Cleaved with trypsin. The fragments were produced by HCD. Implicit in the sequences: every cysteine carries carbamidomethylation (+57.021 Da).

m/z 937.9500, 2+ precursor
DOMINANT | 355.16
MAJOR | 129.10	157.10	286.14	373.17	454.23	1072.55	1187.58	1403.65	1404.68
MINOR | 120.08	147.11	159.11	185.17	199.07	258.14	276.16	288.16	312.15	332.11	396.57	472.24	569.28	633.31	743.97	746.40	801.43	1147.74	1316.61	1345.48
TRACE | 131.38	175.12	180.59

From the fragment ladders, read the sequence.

The precursor ion at m/z 937.9500 carries charge 2+, so its neutral mass is 1873.885 Da.

From the C-terminus, the y series, with water plus one proton (19.018) as its origin:
y1 147.11: +128.09 = K
y2 276.16: +129.05 = E
y ion 633.31: +357.15 = an unresolved gap
y ion 746.40: +113.09 = L/I
y ion 1072.55: +326.15 = an unresolved gap
y ion 1187.58: +115.03 = D
y ion 1316.61: +129.03 = E
y ion 1403.65: +87.04 = S
Delta mass, final y ion to intact peptide (MH+): 471.24 = an unresolved gap

From the N-terminus, the b series, with one proton (1.007) as its origin:
b ion 157.10: +156.09 = possibly R, or G + V (order not shown)
b ion 286.14: +129.04 = E
b ion 373.17: +87.03 = S
b ion 472.24: +99.07 = V

Putting the steps together: (156.09 Da)ESVSED(326.15 Da)L(357.15 Da)EK. This is not a full sequence. Mass does not tell L from I, so L stands for either.

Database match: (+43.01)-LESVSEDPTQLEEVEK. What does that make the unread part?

156.09 = (+43.01)-L (calculated 156.090)
326.15 = PTQ (calculated 326.159)
357.15 = EEV (calculated 357.154)
The peptide's calculated mass is 1873.879 Da.

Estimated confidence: 99%
Peak identities: 129.10 is a1; 147.11 is y1; 157.10 is b1; 258.14 is a2; 276.16 is y2; 286.14 is b2; 332.11 is internal SED; 355.16 is b3-18; 373.17 is b3; 454.23 is b4-18; 472.24 is b4; 633.31 is y5; 746.40 is y6; 1072.55 is y9; 1187.58 is y10; 1316.61 is y11; 1403.65 is y12